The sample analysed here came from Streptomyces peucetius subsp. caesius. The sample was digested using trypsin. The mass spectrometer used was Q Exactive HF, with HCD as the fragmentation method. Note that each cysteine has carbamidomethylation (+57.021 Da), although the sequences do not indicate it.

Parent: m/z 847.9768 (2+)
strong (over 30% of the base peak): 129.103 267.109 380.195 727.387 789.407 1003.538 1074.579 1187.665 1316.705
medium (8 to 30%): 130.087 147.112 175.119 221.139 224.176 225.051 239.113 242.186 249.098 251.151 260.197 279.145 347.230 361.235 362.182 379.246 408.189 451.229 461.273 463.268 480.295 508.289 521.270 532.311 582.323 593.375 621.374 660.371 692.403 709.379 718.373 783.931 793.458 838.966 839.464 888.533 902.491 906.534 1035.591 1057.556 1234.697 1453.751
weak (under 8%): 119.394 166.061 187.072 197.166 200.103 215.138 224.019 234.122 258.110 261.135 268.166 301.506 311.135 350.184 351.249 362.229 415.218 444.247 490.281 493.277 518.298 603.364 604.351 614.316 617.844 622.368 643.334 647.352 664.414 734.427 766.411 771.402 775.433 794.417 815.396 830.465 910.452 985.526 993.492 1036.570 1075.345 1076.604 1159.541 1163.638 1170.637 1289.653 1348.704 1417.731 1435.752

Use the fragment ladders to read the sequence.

With m/z 847.9768 and charge 2+, the precursor has a neutral mass of 1693.939 Da.

y series, read from the C-terminus, starting from water plus a proton (19.018):
y1 147.112: +128.094 = K
y2 260.197: +113.085 = L/I
y3 347.230: +87.033 = S
y4 461.273: +114.043 = N
y5 532.311: +71.038 = A
y6 660.371: +128.060 = Q
y7 789.407: +129.036 = E
y8 902.491: +113.084 = L/I
y9 1003.538: +101.047 = T
y10 1074.579: +71.041 = A
y11 1187.665: +113.086 = L/I
y12 1316.705: +129.040 = E
y13 1453.751: +137.046 = H
Going from the last y ion to the whole peptide (MH+): 241.20 = perhaps K + L/I (order unknown)

With a proton (1.007) as the starting point, the b ladder from the N-terminus reads:
b2 242.186: +241.179 = perhaps K + L/I (order unknown)
b3 379.246: +137.060 = H
b4 508.289: +129.043 = E
b5 621.374: +113.085 = L/I
b6 692.403: +71.029 = A
b7 793.458: +101.055 = T
b8 906.534: +113.076 = L/I
b9 1035.591: +129.057 = E
b10 1163.638: +128.047 = Q
b12 1348.704: +185.066 = perhaps A + N, or G + Q (order unknown)
b13 1435.752: +87.048 = S
Mass difference, last b ion to MH+ minus H2O: 241.18 = perhaps K + L/I (order unknown)

These steps get as far as <241.179>HELATLEQANSLK, leaving the gaps open. L is written for L/I.

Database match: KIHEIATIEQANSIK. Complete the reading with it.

KI accounts for the 241.179 gap (calc. 241.179).
The peptide's calculated mass is 1693.936 Da.

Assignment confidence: almost certain, 99%
Annotated peaks:
147.11,y1
260.20,y2
347.23,y3
461.27,y4
532.31,y5
660.37,y6
789.41,y7
902.49,y8
1003.54,y9
1074.58,y10
1187.67,y11
1316.71,y12
1453.75,y13
727.39,y13++
783.93,y14++
242.19,b2
379.25,b3
508.29,b4
621.37,b5
692.40,b6
793.46,b7
906.53,b8
1035.59,b9
518.30,b9++
1163.64,b10
582.32,b10++
1234.70,b11
617.84,b11++
1348.70,b12
1435.75,b13
718.37,b13++
129.10,y1-H2O
130.09,y1-NH3
444.25,y4-NH3
643.33,y6-NH3
771.40,y7-H2O
985.53,y9-H2O
493.28,y9-H2O++
1057.56,y10-NH3
1170.64,y11-NH3
224.18,b2-H2O
361.24,b3-H2O
490.28,b4-H2O
603.36,b5-H2O
604.35,b5-NH3
775.43,b7-H2O
888.53,b8-H2O
1417.73,b13-H2O
709.38,b13-H2O++
766.41,b14-NH3++
351.25,a3
480.30,a4
593.38,a5
664.41,a6
838.97,precursor-H2O++
839.46,precursor-NH3++
200.10,int. QA
215.14,int. TI
239.11,int. HE-CO
249.10,int. HE-H2O
251.15,int. IH
258.11,int. EQ
267.11,int. HE
362.18,int. IHE-H2O
380.20,int. IHE
415.22,int. EIAT
451.23,int. HEIA